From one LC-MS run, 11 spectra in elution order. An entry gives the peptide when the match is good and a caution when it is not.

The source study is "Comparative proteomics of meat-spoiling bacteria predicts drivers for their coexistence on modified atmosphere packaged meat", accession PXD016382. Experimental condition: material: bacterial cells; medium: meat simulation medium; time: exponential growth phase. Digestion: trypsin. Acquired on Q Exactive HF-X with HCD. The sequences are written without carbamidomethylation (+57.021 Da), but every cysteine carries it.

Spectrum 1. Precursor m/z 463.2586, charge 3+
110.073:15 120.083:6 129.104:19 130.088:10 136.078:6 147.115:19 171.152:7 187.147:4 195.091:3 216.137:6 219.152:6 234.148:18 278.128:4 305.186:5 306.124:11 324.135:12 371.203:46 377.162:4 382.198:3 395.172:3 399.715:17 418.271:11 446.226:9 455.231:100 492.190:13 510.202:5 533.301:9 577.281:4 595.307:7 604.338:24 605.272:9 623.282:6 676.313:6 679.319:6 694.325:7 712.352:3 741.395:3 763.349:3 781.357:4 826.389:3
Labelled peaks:
147.115	y1
595.307	y10^2
130.088	y1-17
171.152	a2
Best candidate: VVNDKNETVIEK
Probability: 60%

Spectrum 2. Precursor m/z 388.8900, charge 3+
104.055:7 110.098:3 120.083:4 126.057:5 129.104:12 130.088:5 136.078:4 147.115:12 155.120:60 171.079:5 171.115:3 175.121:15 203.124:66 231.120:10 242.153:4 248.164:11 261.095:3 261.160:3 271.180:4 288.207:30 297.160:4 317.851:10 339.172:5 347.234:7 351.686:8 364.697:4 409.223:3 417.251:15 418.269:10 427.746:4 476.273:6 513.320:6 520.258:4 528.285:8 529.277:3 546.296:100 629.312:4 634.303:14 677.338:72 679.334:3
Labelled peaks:
147.115	y1
248.164	y2
347.234	y3
418.269	y4
520.258	b4
634.303	b5
129.104	y1-18
130.088	y1-17
120.083	imm(F)
Best candidate: FRSENLAVTK
Probability: 90%
Elemental formula: C51H85N15O16; Calculated mass: 1163.6299 Da; Cleavages seen: 6 of 9; Organism: Brochothrix thermosphacta

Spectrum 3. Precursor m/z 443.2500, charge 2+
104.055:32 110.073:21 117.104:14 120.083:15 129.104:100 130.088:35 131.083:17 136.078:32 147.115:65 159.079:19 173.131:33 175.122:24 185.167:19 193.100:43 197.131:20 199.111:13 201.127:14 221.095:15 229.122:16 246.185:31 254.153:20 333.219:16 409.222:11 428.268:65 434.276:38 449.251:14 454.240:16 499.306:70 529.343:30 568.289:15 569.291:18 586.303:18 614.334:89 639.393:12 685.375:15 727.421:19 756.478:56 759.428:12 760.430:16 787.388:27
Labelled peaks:
175.122	y1
428.268	y4
499.306	y5
614.334	y6
727.421	y7
159.079	b2
254.153	b3-18
131.083	a2
Best candidate: GTIDAPVGR
Probability: 99%
Elemental formula: C37H64N12O13; Calculated mass: 884.4716 Da; Cleavages seen: 5 of 8; Organism: Brochothrix thermosphacta

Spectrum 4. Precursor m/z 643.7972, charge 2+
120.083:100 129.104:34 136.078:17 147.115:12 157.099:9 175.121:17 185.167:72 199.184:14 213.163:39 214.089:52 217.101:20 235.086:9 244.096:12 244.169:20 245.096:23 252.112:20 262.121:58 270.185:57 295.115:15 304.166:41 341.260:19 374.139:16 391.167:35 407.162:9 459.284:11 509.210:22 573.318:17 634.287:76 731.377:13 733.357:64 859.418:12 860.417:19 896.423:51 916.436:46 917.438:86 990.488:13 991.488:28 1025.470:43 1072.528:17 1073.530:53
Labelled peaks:
175.121	y1
304.166	y2
634.287	y5
733.357	y6
896.423	y7
1025.470	y8
262.121	b2
391.167	b3
245.096	b2-17
374.139	b3-17
244.096	NE internal
407.162	NEY internal
120.083	imm(F)
136.078	imm(Y)
Best candidate: FNEYVSQDER
Probability: 99%
Elemental formula: C55H79N15O21; Calculated mass: 1285.5575 Da; Cleavages seen: 6 of 9

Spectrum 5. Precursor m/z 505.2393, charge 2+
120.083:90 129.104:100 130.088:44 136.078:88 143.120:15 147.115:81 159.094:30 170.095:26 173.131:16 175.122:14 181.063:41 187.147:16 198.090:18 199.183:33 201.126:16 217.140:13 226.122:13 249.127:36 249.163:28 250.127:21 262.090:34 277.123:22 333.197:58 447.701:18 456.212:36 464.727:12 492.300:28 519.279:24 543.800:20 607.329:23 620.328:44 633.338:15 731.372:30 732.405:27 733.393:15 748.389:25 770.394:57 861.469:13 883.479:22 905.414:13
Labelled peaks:
147.115	y1
333.197	y2
519.279	y3
620.328	y4
748.389	y5
262.090	b2
129.104	y1-18
130.088	y1-17
198.090	b2-64
159.094	imm(W)
Best candidate: NM[+15.9949]QTWWK
Probability: 99%
Elemental formula: C46H64N12O12S; Calculated mass: 1008.4487 Da; Cleavages seen: 5 of 6

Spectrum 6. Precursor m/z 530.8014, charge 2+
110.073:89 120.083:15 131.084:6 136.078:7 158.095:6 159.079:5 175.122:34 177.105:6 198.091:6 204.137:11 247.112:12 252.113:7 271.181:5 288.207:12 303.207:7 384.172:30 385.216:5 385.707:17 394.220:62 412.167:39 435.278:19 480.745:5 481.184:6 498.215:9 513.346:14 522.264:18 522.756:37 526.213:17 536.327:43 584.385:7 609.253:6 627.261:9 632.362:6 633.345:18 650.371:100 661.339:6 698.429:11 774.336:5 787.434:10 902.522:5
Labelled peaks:
204.137	y2
303.207	y3
513.346	y5
584.385	y6
698.429	y7
902.522	y9
159.079	b2
198.091	b3-18
131.084	a2
120.083	imm(F)
Best candidate: ASGFNAPIVGK
Probability: 90%
Elemental formula: C48H77N13O14; Calculated mass: 1059.5713 Da; Cleavages seen: 6 of 10

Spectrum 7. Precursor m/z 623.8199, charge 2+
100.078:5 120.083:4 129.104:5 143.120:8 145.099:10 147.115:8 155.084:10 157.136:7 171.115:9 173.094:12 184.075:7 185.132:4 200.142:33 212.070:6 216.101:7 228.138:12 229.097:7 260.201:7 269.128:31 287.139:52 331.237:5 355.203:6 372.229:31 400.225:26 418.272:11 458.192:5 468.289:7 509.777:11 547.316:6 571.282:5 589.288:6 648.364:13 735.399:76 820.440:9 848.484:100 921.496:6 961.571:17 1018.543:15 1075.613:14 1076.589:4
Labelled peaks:
820.440	y7
921.496	y8
1018.543	y9
509.777	y9^2
229.097	b2
212.070	b2-17
Best candidate: NNPTGTTSWLR
Probability: 90%
Elemental formula: C53H83N17O18; Calculated mass: 1245.6102 Da; Cleavages seen: 3 of 10; Organism: Brochothrix thermosphacta
Probably mixed in: ATNIISTESALK/2 at m/z 624.35, with y1 147.115, b2 173.094, y2 260.201, b3 287.139, y3 331.237, b4 400.225, y4 418.272, y5 547.316, y6 648.364, y7 735.399, y8 848.484, y9 961.571, y10 1075.613

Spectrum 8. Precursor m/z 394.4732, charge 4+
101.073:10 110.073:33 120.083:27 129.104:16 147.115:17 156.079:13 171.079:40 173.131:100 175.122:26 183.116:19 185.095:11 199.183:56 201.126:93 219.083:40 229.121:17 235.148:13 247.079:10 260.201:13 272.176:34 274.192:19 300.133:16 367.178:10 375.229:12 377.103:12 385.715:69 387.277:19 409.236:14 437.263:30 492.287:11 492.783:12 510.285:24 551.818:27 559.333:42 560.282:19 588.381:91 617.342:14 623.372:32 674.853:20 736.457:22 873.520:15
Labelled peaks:
175.122	y1
272.176	y2
409.236	y3
510.285	y4
623.372	y5
736.457	y6
873.520	y7
437.263	y7^2
551.818	y9^2
617.342	y10^2
674.853	y11^2
492.287	y8-18^2
492.783	y8-17^2
199.183	a2
367.178	TQH internal
101.073	imm(Q)
110.073	imm(H)
Best candidate: LIDMTQHLLTHPR
Probability: 99%
Elemental formula: C69H115N21O19S; Calculated mass: 1573.8399 Da; Cleavages seen: 10 of 12; Organism: Brochothrix thermosphacta

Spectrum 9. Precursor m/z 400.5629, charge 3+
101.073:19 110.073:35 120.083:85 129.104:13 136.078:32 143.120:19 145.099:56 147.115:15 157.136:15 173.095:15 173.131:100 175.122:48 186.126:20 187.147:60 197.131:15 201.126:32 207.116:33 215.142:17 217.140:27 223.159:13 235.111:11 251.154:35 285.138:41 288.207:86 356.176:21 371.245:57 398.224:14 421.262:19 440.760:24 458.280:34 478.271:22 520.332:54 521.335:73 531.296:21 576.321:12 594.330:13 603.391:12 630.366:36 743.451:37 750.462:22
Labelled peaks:
175.122	y1
288.207	y2
531.296	y4
630.366	y5
743.451	y6
440.760	y7^2
173.095	b2
145.099	a2
356.176	AFH internal
398.224	FHI internal
101.073	imm(Q)
110.073	imm(H)
120.083	imm(F)
Best candidate: TAFHIVQDLR
Probability: 99%
Elemental formula: C54H86N16O15; Calculated mass: 1198.6459 Da; Cleavages seen: 7 of 9; Organism: Brochothrix thermosphacta

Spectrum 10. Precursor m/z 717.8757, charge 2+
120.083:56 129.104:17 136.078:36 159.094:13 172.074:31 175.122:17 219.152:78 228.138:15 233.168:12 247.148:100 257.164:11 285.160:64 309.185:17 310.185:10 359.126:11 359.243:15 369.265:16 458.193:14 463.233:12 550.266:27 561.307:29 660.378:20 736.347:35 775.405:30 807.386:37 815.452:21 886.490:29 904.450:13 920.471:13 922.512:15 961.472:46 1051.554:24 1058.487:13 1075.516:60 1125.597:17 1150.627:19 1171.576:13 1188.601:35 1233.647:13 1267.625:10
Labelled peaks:
175.122	y1
359.243	y3
561.307	y5
660.378	y6
775.405	y7
904.450	y8
1075.516	y10
1188.601	y11
247.148	b2
961.472	b9
1171.576	y11-17
1058.487	b10-18
219.152	a2
228.138	LN internal
120.083	imm(F)
Best candidate: VFLNGEDVSDAIR
Probability: 99%
Elemental formula: C62H99N17O22; Calculated mass: 1433.7151 Da; Cleavages seen: 9 of 12; Organism: Brochothrix thermosphacta
Probably mixed in: NGLVETATLNFQK/2 at m/z 717.90, with b2 172.074, b3 285.160, y8 922.512, y9 1051.554, y10 1150.627

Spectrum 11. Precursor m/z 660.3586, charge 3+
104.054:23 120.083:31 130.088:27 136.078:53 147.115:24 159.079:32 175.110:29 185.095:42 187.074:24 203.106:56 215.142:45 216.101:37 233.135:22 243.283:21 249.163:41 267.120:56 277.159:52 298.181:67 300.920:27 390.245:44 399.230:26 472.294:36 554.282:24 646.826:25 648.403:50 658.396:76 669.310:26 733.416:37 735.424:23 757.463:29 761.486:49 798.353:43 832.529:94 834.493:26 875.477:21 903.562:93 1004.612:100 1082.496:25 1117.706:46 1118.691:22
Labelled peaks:
554.282	y4
669.310	y5
798.353	y6
1082.496	y9
646.826	y11^2
277.159	b2
390.245	b3
249.163	a2
298.181	VPT internal
104.054	imm(M)
120.083	imm(F)
136.078	imm(Y)
Best candidate: LYLVPTPIGNLEDMTFR
Probability: 90%
Elemental formula: C91H143N21O26S; Calculated mass: 1978.0234 Da; Cleavages seen: 7 of 16; Organism: Brochothrix thermosphacta
Probably mixed in: TTLTAAITTVLSK/2 at m/z 660.40, with y1 147.115, b2 203.106, y6 648.403, y7 761.486, y9 903.562, y10 1004.612